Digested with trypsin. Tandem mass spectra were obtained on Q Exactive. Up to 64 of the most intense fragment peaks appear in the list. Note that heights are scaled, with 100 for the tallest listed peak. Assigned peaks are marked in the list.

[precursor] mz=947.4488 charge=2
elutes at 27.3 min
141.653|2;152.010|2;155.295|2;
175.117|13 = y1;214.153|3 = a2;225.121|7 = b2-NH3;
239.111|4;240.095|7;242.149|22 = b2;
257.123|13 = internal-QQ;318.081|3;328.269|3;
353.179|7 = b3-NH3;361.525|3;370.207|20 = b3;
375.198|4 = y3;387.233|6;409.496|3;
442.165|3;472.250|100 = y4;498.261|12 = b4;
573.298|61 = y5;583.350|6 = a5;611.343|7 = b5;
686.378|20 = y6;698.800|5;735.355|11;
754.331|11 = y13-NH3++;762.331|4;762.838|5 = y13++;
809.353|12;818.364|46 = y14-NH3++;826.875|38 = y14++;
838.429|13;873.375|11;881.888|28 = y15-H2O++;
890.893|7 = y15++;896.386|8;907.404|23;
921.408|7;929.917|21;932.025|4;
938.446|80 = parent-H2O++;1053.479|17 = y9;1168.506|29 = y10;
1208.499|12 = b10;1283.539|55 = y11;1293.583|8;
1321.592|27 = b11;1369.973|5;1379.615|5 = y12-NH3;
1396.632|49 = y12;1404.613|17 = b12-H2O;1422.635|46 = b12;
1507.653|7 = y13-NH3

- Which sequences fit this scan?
  LQQQLDDDDHLTPAER
Assignment confidence: 99%

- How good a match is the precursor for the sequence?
  The error is -1.8 ppm, given a calculated m/z of 947.4505.

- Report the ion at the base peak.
  Peak m/z 472.250 -> y4: the last 4 residues (PAER), charge 1+.

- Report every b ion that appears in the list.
  b2, b3, b4, b5, b10, b11 and b12.